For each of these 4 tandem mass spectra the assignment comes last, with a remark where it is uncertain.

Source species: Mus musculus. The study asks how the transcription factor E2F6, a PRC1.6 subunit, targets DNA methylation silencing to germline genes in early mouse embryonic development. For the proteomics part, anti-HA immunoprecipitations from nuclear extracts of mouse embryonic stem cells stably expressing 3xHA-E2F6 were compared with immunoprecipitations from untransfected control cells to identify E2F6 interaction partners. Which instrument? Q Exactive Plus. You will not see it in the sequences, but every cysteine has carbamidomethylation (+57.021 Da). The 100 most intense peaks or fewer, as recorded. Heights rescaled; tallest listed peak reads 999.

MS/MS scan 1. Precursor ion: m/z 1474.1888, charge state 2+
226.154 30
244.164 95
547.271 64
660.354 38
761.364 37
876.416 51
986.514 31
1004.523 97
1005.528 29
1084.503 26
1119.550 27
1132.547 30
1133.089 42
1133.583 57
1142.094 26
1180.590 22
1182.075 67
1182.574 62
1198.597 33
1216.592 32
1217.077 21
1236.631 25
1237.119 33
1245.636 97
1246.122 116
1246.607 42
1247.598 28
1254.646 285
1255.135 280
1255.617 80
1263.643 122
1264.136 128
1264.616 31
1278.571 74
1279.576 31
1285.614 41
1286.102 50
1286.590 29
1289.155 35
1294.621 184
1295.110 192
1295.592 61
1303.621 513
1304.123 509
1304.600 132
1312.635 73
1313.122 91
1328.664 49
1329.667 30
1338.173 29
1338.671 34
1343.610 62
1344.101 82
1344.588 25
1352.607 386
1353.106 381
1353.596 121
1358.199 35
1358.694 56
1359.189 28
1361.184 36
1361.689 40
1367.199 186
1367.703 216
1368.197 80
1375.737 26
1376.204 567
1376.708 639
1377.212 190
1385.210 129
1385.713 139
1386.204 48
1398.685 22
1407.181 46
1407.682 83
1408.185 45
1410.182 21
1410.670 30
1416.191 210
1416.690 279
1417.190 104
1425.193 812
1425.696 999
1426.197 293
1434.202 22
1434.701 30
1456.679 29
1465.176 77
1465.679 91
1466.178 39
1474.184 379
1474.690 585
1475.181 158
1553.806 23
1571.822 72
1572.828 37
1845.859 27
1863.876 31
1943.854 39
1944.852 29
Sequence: SSS[+79.9663]PVTELTARS[+79.9663]PVKQDKSEISTDPK (prob. 0.60); or S[+79.9663]SSPVTELTARS[+79.9663]PVKQDKSEISTDPK (prob. 0.20); or SSSPVT[+79.9663]ELTARS[+79.9663]PVKQDKSEISTDPK (prob. 0.10)
Protein match: Serine/arginine repetitive matrix protein 2 (Srrm2, Q8BTI8); Protein's organism: Mus musculus
Peaks accounted for (top candidate): 244.16 y2, 547.27 y5, 660.35 y6, 876.42 y8, 1004.52 y9, 1119.55 y10, 1571.82 y14, 1943.85 b17, 1352.61 b24²⁺, 226.15 y2-H2O, 986.51 y9-H2O, 1553.81 y14-H2O, 1246.61 y22-NH3²⁺, 1254.65 y23-H3PO4²⁺, 1338.17 y24-H3PO4²⁺, 1278.57 b12-H3PO4, 1845.86 b17-H3PO4, 1246.12 b23-H3PO4²⁺, 1343.61 b24-H2O²⁺, 1425.19 prec-H3PO4²⁺, 1465.18 prec-H2O²⁺, 1474.18 prec²⁺, 1005.53 y9 isotope, 1255.14 y23-H3PO4²⁺ isotope, 1255.62 y23-H3PO4²⁺ 2nd isotope, 1279.58 b12-H3PO4 isotope, 1338.67 y24-H3PO4²⁺ isotope, 1344.10 b24-H2O²⁺ isotope, 1344.59 b24-H2O²⁺ 2nd isotope, 1353.11 b24²⁺ isotope, 1353.60 b24²⁺ 2nd isotope, 1425.70 prec-H3PO4²⁺ isotope, 1426.20 prec-H3PO4²⁺ 2nd isotope, 1465.68 prec-H2O²⁺ isotope, 1466.18 prec-H2O²⁺ 2nd isotope, 1474.69 prec²⁺ isotope, 1475.18 prec²⁺ 2nd isotope, 1572.83 y14 isotope, 1944.85 b17 isotope

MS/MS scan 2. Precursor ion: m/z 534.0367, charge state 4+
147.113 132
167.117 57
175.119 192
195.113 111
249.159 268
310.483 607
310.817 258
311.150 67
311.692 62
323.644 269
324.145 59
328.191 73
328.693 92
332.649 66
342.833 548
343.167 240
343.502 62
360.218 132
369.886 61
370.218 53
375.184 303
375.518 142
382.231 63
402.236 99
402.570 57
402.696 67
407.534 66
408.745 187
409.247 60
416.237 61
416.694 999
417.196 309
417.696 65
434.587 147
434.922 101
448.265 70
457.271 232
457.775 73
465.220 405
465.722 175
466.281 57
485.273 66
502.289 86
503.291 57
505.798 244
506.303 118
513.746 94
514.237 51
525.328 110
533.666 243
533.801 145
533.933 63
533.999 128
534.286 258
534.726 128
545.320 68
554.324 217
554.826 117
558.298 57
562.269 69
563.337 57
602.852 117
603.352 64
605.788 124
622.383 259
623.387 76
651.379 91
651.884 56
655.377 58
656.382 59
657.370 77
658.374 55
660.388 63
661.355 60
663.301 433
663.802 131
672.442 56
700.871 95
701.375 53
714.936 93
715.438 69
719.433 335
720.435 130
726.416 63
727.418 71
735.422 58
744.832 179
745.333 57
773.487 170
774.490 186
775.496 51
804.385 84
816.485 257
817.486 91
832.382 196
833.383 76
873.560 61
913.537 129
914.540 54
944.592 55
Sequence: RRS[+79.9663]PSPAPPPPPPPPPPRR (prob. 0.70); or RRSPS[+79.9663]PAPPPPPPPPPPRR (prob. 0.25)
Protein match: Serine/arginine repetitive matrix protein 1 (Srrm1, Q52KI8); Protein's organism: Mus musculus
Peaks accounted for (top candidate): 175.12 y1, 525.33 y4, 622.38 y5, 311.69 y5²⁺, 719.43 y6, 360.22 y6²⁺, 816.49 y7, 408.75 y7²⁺, 913.54 y8, 457.27 y8²⁺, 505.80 y9²⁺, 554.32 y10²⁺, 369.89 y10³⁺, 602.85 y11²⁺, 402.24 y11³⁺, 651.38 y12²⁺, 434.59 y12³⁺, 735.42 y14²⁺, 332.65 b5²⁺, 832.38 b7, 416.69 b7²⁺, 465.22 b8²⁺, 310.48 b8³⁺, 513.75 b9²⁺, 342.83 b9³⁺, 562.27 b10²⁺, 375.18 b10³⁺, 407.53 b11³⁺, 382.23 b3-H3PO4, 323.64 b5-H2O²⁺, 416.24 b8-H3PO4²⁺, 804.39 a7, 167.12 int PP-CO, 195.11 int PP, 448.27 int PPPR, 545.32 int PPPPR, 310.82 b8³⁺ isotope, 311.15 b8³⁺ 2nd isotope, 324.15 b5-H2O²⁺ isotope, 343.17 b9³⁺ isotope, 343.50 b9³⁺ 2nd isotope, 370.22 y10³⁺ isotope, 375.52 b10³⁺ isotope, 402.57 y11³⁺ isotope, 409.25 y7²⁺ isotope, 417.20 b7²⁺ isotope, 417.70 b7²⁺ 2nd isotope, 434.92 y12³⁺ isotope, 457.78 y8²⁺ isotope, 465.72 b8²⁺ isotope, 506.30 y9²⁺ isotope, 554.83 y10²⁺ isotope, 603.35 y11²⁺ isotope, 623.39 y5 isotope, 651.88 y12²⁺ isotope, 720.44 y6 isotope, 817.49 y7 isotope, 833.38 b7 isotope, 914.54 y8 isotope

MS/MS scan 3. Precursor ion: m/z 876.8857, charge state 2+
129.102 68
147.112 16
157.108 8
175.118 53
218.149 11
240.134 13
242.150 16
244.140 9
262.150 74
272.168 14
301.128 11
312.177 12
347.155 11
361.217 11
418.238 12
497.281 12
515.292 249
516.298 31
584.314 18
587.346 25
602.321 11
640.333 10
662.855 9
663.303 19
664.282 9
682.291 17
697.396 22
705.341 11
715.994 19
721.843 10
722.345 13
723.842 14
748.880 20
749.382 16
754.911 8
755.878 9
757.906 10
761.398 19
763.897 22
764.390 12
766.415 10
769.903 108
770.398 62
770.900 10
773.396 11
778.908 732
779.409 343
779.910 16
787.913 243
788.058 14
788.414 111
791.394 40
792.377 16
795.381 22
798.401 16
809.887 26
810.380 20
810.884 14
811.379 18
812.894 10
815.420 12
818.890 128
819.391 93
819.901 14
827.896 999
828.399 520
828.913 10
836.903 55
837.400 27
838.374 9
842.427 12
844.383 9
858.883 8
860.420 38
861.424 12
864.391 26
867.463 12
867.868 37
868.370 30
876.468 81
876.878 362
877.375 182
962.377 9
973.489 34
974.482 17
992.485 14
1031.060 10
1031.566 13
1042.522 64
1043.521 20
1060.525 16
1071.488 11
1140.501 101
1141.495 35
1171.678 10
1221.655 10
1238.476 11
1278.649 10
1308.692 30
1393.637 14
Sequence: SASSSSRKS[+79.9663]LS[+79.9663]PGVSR (prob. 0.98)
PTMs: phosphorylation on S9 and phosphorylation on S11; Calculated monoisotopic mass: 1751.7605 Da; Protein match: Apoptotic chromatin condensation inducer in the nucleus (Acin1, Q9JIX8); Protein's organism: Mus musculus; Order not fixed by the main ion series: S1-R7
Peaks accounted for: 175.12 y1, 262.15 y2, 361.22 y3, 418.24 y4, 515.29 y5, 682.29 y6, 795.38 y7, 962.38 y8, 663.30 b7, 791.39 b8, 1071.49 b10, 1238.48 b11, 157.11 y1-H2O, 244.14 y2-H2O, 497.28 y5-H2O, 584.31 y6-H3PO4, 664.28 y6-H2O, 697.40 y7-H3PO4, 864.39 y8-H3PO4, 992.49 y9-H3PO4, 705.34 y13-H3PO4²⁺, 773.40 b8-H2O, 860.42 b9-H3PO4, 973.49 b10-H3PO4, 1140.50 b11-H3PO4, 1393.64 b14-H3PO4, 827.90 prec-H3PO4²⁺, 867.87 prec-H2O²⁺, 876.88 prec²⁺, 516.30 y5 isotope, 828.40 prec-H3PO4²⁺ isotope, 828.91 prec-H3PO4²⁺ 2nd isotope, 861.42 b9-H3PO4 isotope, 868.37 prec-H2O²⁺ isotope, 877.38 prec²⁺ isotope, 974.48 b10-H3PO4 isotope, 1141.50 b11-H3PO4 isotope

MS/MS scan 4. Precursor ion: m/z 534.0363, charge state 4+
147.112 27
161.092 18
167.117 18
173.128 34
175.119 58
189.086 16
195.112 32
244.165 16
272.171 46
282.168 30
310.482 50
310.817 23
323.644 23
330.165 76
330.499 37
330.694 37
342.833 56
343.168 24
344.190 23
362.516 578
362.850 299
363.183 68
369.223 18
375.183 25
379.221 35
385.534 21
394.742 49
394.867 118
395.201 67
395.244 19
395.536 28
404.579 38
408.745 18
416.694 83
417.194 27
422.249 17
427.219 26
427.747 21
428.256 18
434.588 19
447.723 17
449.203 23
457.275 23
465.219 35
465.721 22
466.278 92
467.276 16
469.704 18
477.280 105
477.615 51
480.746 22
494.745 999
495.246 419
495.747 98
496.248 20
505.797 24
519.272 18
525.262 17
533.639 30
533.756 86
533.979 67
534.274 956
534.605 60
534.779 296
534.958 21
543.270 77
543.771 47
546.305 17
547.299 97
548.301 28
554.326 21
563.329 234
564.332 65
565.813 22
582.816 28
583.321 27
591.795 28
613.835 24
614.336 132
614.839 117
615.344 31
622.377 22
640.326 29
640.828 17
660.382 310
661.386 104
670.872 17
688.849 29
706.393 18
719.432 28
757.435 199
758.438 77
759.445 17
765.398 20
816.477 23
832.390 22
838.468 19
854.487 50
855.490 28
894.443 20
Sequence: RRRSPS[+79.9663]PAPPPPPPPPPPR (prob. 0.65); or RRRS[+79.9663]PSPAPPPPPPPPPPR (prob. 0.30)
Protein match: Serine/arginine repetitive matrix protein 1 (Srrm1, Q52KI8); Protein's organism: Mus musculus
Peaks accounted for (top candidate): 175.12 y1, 272.17 y2, 369.22 y3, 466.28 y4, 563.33 y5, 282.17 y5²⁺, 660.38 y6, 330.69 y6²⁺, 757.44 y7, 379.22 y7²⁺, 854.49 y8, 427.75 y8²⁺, 494.75 b8²⁺, 330.17 b8³⁺, 543.27 b9²⁺, 362.52 b9³⁺, 591.80 b10²⁺, 394.87 b10³⁺, 640.33 b11²⁺, 427.22 b11³⁺, 688.85 b12²⁺, 546.31 y5-NH3, 167.12 int PP-CO, 195.11 int PP, 583.32 int PPPPPP, 330.50 b8³⁺ isotope, 362.85 b9³⁺ isotope, 363.18 b9³⁺ 2nd isotope, 395.20 b10³⁺ isotope, 395.54 b10³⁺ 2nd isotope, 428.26 y8²⁺ isotope, 467.28 y4 isotope, 495.25 b8²⁺ isotope, 495.75 b8²⁺ 2nd isotope, 496.25 b8²⁺ 3rd isotope, 543.77 b9²⁺ isotope, 564.33 y5 isotope, 640.83 b11²⁺ isotope, 661.39 y6 isotope, 758.44 y7 isotope, 759.45 y7 2nd isotope, 855.49 y8 isotope